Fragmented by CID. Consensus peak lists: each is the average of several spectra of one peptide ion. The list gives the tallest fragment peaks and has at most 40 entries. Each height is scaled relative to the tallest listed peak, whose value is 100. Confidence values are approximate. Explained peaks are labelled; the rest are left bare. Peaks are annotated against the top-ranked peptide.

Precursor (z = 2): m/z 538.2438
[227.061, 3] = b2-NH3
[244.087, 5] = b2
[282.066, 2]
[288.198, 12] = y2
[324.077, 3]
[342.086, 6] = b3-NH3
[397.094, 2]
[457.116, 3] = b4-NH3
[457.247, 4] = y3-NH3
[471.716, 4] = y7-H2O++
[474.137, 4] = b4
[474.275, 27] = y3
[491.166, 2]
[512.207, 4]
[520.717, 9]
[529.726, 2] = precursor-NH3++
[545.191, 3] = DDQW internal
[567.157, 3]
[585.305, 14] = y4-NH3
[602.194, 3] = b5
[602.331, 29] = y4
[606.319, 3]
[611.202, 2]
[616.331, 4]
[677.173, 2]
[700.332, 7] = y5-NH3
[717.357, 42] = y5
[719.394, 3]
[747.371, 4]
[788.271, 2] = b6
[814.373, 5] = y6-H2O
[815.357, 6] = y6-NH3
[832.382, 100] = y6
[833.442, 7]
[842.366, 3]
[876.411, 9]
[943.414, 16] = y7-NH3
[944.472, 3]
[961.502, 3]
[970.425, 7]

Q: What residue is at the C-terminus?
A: Arginine, R.

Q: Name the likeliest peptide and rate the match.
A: DQDDQWIR, confident, 99%

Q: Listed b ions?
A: b2, b4, b5 and b6.